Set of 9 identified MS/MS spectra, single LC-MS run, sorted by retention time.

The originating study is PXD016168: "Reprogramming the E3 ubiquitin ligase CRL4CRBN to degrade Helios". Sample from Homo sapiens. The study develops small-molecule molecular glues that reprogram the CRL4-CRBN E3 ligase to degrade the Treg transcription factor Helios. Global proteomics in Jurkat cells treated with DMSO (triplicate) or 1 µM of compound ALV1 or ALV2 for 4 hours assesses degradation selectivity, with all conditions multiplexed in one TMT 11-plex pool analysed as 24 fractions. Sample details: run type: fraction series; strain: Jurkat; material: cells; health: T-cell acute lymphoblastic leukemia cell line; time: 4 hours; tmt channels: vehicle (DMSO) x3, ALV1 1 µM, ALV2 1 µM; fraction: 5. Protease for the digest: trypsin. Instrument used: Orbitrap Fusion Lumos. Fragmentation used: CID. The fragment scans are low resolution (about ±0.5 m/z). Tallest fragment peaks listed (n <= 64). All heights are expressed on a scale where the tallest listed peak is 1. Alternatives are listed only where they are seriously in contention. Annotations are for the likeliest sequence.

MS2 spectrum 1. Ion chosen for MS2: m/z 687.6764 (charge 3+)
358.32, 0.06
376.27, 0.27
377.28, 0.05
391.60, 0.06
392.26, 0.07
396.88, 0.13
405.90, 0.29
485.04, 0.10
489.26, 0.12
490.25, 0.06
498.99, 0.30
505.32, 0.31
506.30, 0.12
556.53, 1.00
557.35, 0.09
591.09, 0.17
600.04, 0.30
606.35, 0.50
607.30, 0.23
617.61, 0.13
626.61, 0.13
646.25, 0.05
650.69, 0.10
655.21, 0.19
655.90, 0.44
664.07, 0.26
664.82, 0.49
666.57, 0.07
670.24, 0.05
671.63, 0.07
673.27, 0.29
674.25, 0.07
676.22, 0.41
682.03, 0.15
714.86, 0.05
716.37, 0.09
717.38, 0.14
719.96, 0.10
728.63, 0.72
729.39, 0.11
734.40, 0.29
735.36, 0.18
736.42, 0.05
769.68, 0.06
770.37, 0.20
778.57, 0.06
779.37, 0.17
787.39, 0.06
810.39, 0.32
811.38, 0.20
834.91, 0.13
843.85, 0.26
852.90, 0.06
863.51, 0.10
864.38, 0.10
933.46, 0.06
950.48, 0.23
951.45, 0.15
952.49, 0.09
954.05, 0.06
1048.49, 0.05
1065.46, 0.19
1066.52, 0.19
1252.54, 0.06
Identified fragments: 376.27 y1 +K(+229.16); 505.32 y2 +E; 606.35 y3 +T; 734.40 y4 +Q; 863.51 y5 +E; 950.48 y6 +S; 1065.46 y7 +D; 626.61 y8++ +W; 489.26 b2 +(+229.16)-QM; 673.27 b4 +PS; 810.39 b5 +H; 405.90 b5++; 498.99 b6++ +W; 556.53 b7++ +D; 600.04 b8++ +S; 728.63 b10++ +EQ; 716.37 y4-H2O; 717.38 y4-NH3; 933.46 y6-NH3; 1048.49 y7-NH3; 682.03 parent-H2O+++; 377.28 y1 isotope; 506.30 y2 isotope; 607.30 y3 isotope; 674.25 b4 isotope; 735.36 y4 isotope; 811.38 b5 isotope; 951.45 y6 isotope
Best candidate: (+229.16)-QMPSHWDSEQTEK(+229.16) (confident)
Mods: a TMT 6/10/11-plex tag on the N-terminus and a TMT 6/10/11-plex tag on K13 | Formula: C83[13C]8H139N21[15N]2O29S | Calculated monoisotopic mass: 2060.0039 Da | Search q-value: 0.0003 | Protein match: PHD finger protein 12 (PHF12, Q96QT6) | Species: Homo sapiens

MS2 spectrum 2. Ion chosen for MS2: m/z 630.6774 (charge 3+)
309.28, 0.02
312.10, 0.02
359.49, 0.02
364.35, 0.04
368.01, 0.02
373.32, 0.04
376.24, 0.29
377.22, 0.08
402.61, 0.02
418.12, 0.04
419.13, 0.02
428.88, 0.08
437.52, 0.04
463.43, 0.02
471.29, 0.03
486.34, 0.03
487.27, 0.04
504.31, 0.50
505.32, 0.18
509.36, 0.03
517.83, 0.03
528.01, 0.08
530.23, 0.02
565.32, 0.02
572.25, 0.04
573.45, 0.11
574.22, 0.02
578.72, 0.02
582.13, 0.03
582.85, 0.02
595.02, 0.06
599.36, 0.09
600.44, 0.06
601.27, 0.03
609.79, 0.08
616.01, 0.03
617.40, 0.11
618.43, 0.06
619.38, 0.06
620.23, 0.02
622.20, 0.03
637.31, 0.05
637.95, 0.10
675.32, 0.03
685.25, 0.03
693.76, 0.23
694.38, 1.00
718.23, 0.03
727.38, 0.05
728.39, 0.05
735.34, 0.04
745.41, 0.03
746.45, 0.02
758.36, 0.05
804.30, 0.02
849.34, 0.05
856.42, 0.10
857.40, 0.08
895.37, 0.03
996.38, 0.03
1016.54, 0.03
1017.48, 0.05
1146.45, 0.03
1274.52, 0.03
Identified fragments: 376.24 y1 +K(+229.16); 504.31 y2 +Q; 617.40 y3 +L; 745.41 y4 +Q; 517.83 y6++ +C(+57.02)E; 471.29 b2 +(+229.16)-QL; 599.36 b3 +Q; 727.38 b4 +Q; 856.42 b5 +E; 693.76 b9++; 486.34 y2-H2O; 487.27 y2-NH3; 1017.48 y6-NH3; 573.45 b7++ or y7-H2O++; 377.22 y1 isotope; 505.32 y2 isotope
Best candidate: (+229.16)-QLQQEC(+57.02)EQLQK(+229.16) (confident)
Mods: a TMT 6/10/11-plex tag on the N-terminus, carbamidomethylation on C6 and a TMT 6/10/11-plex tag on K11 | Formula: C74[13C]8H138N20[15N]2O26S | Calculated monoisotopic mass: 1889.0082 Da | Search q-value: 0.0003 | Protein match: Serine/threonine-protein kinase SIK3 (SIK3, Q9Y2K2) | Species: Homo sapiens

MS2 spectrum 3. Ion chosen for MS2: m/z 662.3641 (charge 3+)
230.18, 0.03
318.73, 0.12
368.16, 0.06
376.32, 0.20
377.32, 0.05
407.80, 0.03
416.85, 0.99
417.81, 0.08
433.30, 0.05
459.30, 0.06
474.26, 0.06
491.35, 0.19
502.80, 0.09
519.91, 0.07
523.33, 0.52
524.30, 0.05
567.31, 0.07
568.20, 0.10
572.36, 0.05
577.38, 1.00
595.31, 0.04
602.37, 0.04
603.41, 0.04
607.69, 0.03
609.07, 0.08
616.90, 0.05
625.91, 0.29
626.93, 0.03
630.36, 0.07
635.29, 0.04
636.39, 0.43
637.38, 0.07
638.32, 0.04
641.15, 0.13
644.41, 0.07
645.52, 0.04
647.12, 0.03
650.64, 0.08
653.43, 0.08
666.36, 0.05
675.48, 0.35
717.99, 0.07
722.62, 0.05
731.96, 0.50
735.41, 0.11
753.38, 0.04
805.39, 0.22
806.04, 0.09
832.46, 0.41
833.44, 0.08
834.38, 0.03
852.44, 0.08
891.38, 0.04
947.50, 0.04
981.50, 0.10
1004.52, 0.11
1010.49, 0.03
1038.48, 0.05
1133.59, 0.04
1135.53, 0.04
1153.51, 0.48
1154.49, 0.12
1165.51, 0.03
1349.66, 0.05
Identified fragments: 376.32 y1 +K(+229.16); 523.33 y2 +M(+15.99); 636.39 y3 +I; 318.73 y3++; 735.41 y4 +V; 832.46 y5 +P; 416.85 y5++; 947.50 y6 +D; 474.26 y6++; 1004.52 y7 +G; 502.80 y7++; 1133.59 y8 +E; 595.31 b3 +(+229.16)-HEV; 666.36 b4 +A; 753.38 b5 +S; 852.44 b6 +V; 981.50 b7 +E; 491.35 b7++; 1038.48 b8 +G; 519.91 b8++; 1153.51 b9 +D; 577.38 b9++; 625.91 b10++ +P; 1349.66 b11 +V; 675.48 b11++; 731.96 b12++ +I; 805.39 b13++ +M(+15.99); 1135.53 b9-H2O; 568.20 b9-H2O++; 524.30 y2 isotope; 637.38 y3 isotope; 833.44 y5 isotope; 1154.49 b9 isotope
Best candidate: (+229.16)-HEVASVEGDPVIM(+15.99)K(+229.16) (confident)
Mods: a TMT 6/10/11-plex tag on the N-terminus, oxidation on M13 and a TMT 6/10/11-plex tag on K14 | Formula: C81[13C]8H147N19[15N]2O27S | Calculated monoisotopic mass: 1984.0705 Da | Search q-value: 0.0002 | Protein match: Nondiscriminating glutamyl-tRNA synthetase EARS2, mitochondrial (EARS2, Q5JPH6) | Species: Homo sapiens

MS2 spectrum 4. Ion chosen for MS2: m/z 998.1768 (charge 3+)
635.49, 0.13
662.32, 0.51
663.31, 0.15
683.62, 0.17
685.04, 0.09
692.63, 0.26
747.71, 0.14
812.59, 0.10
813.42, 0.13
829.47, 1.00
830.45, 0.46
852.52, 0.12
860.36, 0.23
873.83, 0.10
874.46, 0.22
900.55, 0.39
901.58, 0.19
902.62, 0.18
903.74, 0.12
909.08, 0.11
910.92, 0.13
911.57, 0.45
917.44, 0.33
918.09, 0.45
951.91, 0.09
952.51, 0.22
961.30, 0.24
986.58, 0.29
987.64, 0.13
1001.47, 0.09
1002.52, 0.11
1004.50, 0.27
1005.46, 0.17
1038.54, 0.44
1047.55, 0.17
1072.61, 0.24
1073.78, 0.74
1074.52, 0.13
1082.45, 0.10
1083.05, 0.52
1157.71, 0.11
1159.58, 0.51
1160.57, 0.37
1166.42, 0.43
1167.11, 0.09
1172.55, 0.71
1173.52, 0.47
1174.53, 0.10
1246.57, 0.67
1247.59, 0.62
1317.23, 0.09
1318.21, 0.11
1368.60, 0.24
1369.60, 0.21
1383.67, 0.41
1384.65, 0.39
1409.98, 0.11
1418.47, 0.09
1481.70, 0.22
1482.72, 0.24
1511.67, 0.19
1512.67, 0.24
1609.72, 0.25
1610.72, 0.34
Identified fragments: 829.47 y8; 900.55 y9 +A; 1001.47 y10 +T; 1072.61 y11 +A; 1159.58 y12 +S; 1246.57 y13 +S; 1383.67 y14 +H; 692.63 y14++; 1511.67 y15 +Q; 813.42 y16++ +I; 910.92 y18++ +PV; 1038.54 y21++ +SPA; 1166.42 y24++ +PTG; 662.32 b4; 860.36 b6 +PT; 1004.50 b8 +GS; 1172.55 b10 +PA; 1368.60 b12 +PV; 1481.70 b13 +I; 1609.72 b14 +Q; 873.83 b15++ +H; 961.30 b17++ +SS; 1082.45 b20++ +ATA; 1409.98 b27++; 917.44 b7 or b16++; 663.31 b4 isotope; 830.45 y8 isotope; 901.58 y9 isotope; 1005.46 b8 isotope; 1160.57 y12 isotope; 1173.52 b10 isotope; 1247.59 y13 isotope; 1369.60 b12 isotope; 1384.65 y14 isotope; 1482.72 b13 isotope
Best candidate: (+229.16)-ESSEPTGSPAPVIQHSSATAPSNGLSVR (confident)
Mods: a TMT 6/10/11-plex tag on the N-terminus | Formula: C123[13C]4H207N36[15N]O46 | Calculated monoisotopic mass: 2991.5100 Da | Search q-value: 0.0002 | Protein match: Cyclic AMP-dependent transcription factor ATF-7 (ATF7, P17544) | Species: Homo sapiens

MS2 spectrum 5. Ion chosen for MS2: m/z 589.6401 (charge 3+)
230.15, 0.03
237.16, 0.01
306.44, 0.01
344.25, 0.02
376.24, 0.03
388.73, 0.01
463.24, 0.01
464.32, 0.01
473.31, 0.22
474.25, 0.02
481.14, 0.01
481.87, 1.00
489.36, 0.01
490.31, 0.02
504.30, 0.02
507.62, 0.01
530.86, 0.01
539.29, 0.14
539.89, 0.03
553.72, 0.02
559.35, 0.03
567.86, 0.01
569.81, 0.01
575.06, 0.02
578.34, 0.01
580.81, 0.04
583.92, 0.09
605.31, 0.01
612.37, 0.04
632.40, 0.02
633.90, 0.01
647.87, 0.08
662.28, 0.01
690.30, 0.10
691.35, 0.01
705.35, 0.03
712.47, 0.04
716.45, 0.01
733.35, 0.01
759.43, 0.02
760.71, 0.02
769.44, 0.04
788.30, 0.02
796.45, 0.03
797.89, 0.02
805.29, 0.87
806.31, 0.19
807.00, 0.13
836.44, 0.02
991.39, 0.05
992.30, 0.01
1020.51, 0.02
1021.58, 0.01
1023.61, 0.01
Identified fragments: 376.24 y1 +K(+229.16); 473.31 y2 +P; 481.87 y5++ +WFR; 539.29 y6++ +D; 632.40 y8++ +GE; 712.47 y9++ +C(+57.02); 690.30 b4; 805.29 b5 +D; 991.39 b6 +W; 647.87 b8++ +FR; 612.37 y3-NH3; 759.43 y4-NH3; 583.92 parent-H2O+++; 474.25 y2 isotope; 691.35 b4 isotope; 806.31 b5 isotope; 992.30 b6 isotope
Best candidate: (+229.16)-NC(+57.02)GEDWFRPK(+229.16) (confident)
Mods: a TMT 6/10/11-plex tag on the N-terminus, carbamidomethylation on C2 and a TMT 6/10/11-plex tag on K10 | Formula: C73[13C]8H121N19[15N]2O21S | Calculated monoisotopic mass: 1765.8976 Da | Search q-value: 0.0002 | Protein match: MAD2L1-binding protein (MAD2L1BP, Q15013) | Species: Homo sapiens

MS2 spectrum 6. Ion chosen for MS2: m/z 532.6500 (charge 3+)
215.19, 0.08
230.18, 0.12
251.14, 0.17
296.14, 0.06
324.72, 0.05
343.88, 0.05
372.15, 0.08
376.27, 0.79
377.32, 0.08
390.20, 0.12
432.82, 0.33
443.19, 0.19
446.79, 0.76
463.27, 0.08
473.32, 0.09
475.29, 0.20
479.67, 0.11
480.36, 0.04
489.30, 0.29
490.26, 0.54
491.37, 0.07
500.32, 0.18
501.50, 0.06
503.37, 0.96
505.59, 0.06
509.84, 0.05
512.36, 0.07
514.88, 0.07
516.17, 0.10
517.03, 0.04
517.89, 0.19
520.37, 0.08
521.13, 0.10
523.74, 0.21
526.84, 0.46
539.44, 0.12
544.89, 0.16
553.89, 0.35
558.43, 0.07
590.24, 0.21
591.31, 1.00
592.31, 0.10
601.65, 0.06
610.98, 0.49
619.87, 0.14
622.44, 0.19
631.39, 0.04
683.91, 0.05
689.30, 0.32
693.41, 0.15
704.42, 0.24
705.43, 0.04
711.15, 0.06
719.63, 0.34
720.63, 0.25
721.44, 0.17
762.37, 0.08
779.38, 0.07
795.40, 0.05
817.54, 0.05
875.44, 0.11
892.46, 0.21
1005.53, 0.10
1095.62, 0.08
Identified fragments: 376.27 y1 +K(+229.16); 490.26 y2 +N; 591.31 y3 +T; 296.14 y3++; 704.42 y4 +I; 817.54 y5 +L; 475.29 y6++ +M; 1095.62 y7 +F; 251.14 b2++ +(+229.16)-RD; 324.72 b3++ +F; 779.38 b4 +M; 390.20 b4++; 892.46 b5 +L; 446.79 b5++; 1005.53 b6 +I; 503.37 b6++; 553.89 b7++ +T; 610.98 b8++ +N; 343.88 y4-H2O++; 539.44 y7-H2O++; 631.39 b3-NH3; 762.37 b4-NH3; 875.44 b5-NH3; 544.89 b7-H2O++; 473.32 a2; 526.84 parent-H2O+++; 377.32 y1 isotope; 491.37 y2 isotope; 592.31 y3 isotope; 705.43 y4 isotope
Best candidate: (+229.16)-RDFMLITNK(+229.16) (confident)
Mods: a TMT 6/10/11-plex tag on the N-terminus and a TMT 6/10/11-plex tag on K9 | Formula: C66[13C]8H124N16[15N]2O18S | Calculated monoisotopic mass: 1594.9271 Da | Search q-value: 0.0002 | Protein match: Protein Churchill (CHURC1, Q8WUH1) | Species: Homo sapiens

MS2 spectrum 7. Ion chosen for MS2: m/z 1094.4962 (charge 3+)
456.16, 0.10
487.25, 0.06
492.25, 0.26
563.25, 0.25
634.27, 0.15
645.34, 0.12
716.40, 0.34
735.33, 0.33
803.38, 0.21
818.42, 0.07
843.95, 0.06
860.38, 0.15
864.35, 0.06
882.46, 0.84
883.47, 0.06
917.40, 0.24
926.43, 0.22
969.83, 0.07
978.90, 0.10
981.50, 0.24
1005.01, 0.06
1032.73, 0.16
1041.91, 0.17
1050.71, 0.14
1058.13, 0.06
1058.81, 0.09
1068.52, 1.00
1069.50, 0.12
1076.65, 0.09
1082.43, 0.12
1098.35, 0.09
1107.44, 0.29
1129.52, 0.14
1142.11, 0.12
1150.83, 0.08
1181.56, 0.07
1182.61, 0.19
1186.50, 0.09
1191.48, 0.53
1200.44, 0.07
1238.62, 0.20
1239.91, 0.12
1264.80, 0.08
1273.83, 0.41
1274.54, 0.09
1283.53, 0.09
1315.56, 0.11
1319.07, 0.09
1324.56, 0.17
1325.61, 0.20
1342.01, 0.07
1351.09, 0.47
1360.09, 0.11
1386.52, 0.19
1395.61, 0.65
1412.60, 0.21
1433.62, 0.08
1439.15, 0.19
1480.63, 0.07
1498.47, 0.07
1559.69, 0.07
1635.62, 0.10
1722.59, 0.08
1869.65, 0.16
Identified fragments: 492.25 y4; 563.25 y5 +A; 634.27 y6 +A; 735.33 y7 +T; 882.46 y8 +F; 981.50 y9 +V; 1068.52 y10 +S; 1181.56 y11 +I; 1238.62 y12 +G; 1325.61 y13 +S; 1412.60 y14 +S; 1559.69 y15 +F; 1005.01 y19++; 1239.91 y25++; 1283.53 y26++ +S; 1319.07 y27++ +A; 487.25 b2 +(+229.16)-QE; 645.34 b4 +GT; 716.40 b5 +A; 803.38 b6 +S; 860.38 b7 +G; 917.40 b8 +G; 1129.52 b10 +PD; 1186.50 b11 +G; 1433.62 b13 +SC(+57.02); 1635.62 b15 +DS; 818.42 b15++; 1722.59 b16 +S; 1869.65 b17 +F; 978.90 b18++ +S; 1107.44 b21++ +SGI; 1150.83 b22++ +S; 1200.44 b23++ +V; 1273.83 b24++ +F; 1324.56 b25++ +T; 1360.09 b26++ +A; 1395.61 b27++ +A; 1439.15 b28++ +S; 864.35 y8-H2O; 926.43 b17-H2O++; 969.83 b18-H2O++; 1041.91 b20-H2O++; 1098.35 b21-H2O++; 1142.11 b22-H2O++; 1191.48 b23-H2O++; 1315.56 b25-H2O++; 1351.09 b26-H2O++; 1386.52 b27-H2O++; 1480.63 b29-H2O++; 883.47 y8 isotope; 1069.50 y10 isotope
Best candidate: (+229.16)-QEGTASGGPDGSC(+57.02)DSSFSSGISVFTAASTER (confident)
Mods: a TMT 6/10/11-plex tag on the N-terminus and carbamidomethylation on C13 | Formula: C131[13C]4H210N37[15N]O55S | Calculated monoisotopic mass: 3280.4629 Da | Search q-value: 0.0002 | Protein match: Protein VAC14 homolog (VAC14, Q08AM6) | Species: Homo sapiens

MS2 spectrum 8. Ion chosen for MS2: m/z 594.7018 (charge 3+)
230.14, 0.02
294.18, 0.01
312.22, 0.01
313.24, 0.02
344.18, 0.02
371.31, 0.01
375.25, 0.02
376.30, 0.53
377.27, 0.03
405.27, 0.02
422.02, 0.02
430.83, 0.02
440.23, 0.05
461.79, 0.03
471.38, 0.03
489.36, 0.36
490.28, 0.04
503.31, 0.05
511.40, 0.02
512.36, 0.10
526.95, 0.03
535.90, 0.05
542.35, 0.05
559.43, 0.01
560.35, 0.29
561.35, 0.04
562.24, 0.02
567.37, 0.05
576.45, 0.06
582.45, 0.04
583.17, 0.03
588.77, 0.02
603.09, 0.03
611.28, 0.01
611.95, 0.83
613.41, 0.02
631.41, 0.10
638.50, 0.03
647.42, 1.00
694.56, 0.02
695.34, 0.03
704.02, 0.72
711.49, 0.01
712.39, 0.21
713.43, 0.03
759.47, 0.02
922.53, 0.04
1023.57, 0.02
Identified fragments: 376.30 y1 +K(+229.16); 489.36 y2 +L; 560.35 y3 +A; 631.41 y4 +A; 759.47 y5 +Q; 430.83 y6++ +T; 535.90 y8++ +PL; 344.18 b1 +(+229.16)-N; 712.39 b5; 922.53 b7 +PL; 461.79 b7++; 1023.57 b8 +T; 576.45 b9++ +Q; 611.95 b10++ +A; 647.42 b11++ +A; 704.02 b12++ +L; 471.38 y2-H2O; 542.35 y3-H2O; 613.41 y4-H2O; 526.95 y8-H2O++; 503.31 b8-H2O++; 567.37 b9-H2O++; 638.50 b11-H2O++; 512.36 b3 or b8++; 377.27 y1 isotope; 490.28 y2 isotope; 561.35 y3 isotope; 713.43 b5 isotope
Best candidate: (+229.16)-NPASLPLTQAALK(+229.16) (confident)
Mods: a TMT 6/10/11-plex tag on the N-terminus and a TMT 6/10/11-plex tag on K13 | Formula: C75[13C]8H142N18[15N]2O22 | Calculated monoisotopic mass: 1781.0817 Da | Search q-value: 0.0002 | Protein match: Treacle protein (TCOF1, Q13428) | Species: Homo sapiens

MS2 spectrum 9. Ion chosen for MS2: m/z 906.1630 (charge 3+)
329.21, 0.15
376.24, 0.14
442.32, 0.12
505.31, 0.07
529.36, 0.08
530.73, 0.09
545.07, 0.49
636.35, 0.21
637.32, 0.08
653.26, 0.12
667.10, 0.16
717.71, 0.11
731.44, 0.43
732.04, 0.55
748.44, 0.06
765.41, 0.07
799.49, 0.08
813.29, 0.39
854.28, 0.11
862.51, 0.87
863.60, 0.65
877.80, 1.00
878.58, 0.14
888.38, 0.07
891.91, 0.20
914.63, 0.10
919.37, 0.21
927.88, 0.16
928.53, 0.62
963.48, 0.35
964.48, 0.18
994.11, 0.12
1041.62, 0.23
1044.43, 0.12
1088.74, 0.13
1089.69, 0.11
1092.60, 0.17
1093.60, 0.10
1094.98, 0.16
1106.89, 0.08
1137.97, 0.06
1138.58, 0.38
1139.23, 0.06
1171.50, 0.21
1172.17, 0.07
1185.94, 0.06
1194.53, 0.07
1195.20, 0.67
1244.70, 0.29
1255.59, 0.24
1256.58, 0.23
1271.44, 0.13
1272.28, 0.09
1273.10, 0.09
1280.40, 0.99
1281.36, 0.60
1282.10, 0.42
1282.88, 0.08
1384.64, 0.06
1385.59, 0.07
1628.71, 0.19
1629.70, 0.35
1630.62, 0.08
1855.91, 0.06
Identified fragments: 376.24 y1 +K(+229.16); 505.31 y2 +E; 636.35 y3 +M; 765.41 y4 +E; 862.51 y5 +P; 963.48 y6 +T; 1092.60 y7 +E; 1255.59 y8 +Y; 1384.64 y9 +E; 1628.71 y11 +PF; 1044.43 y13++ +TK(+229.16); 1094.98 y14++ +T; 1138.58 y15++ +S; 1194.53 y16++ +L; 329.21 b1 +(+229.16)-V; 442.32 b2 +L; 529.36 b3 +S; 1088.74 b6 +TTK(+229.16); 545.07 b6++; 667.10 b8++ +PF; 813.29 b10++ +EY; 877.80 b11++ +E; 927.88 b12++ +T; 1106.89 b15++ +PEM; 1171.50 b16++ +E; 748.44 y4-NH3; 731.44 b5 or b9++; 637.32 y3 isotope; 964.48 y6 isotope; 1089.69 b6 isotope; 1093.60 y7 isotope; 1256.58 y8 isotope
Best candidate: (+229.16)-VLSTTK(+229.16)PFEYETPEMEK(+229.16) (confident)
Mods: a TMT 6/10/11-plex tag on the N-terminus, a TMT 6/10/11-plex tag on K6 and a TMT 6/10/11-plex tag on K17 | Formula: C115[13C]12H201N22[15N]3O37S | Calculated monoisotopic mass: 2715.4650 Da | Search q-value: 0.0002 | Protein match: Gamma-interferon-inducible protein 16 (IFI16, Q16666) | Species: Homo sapiens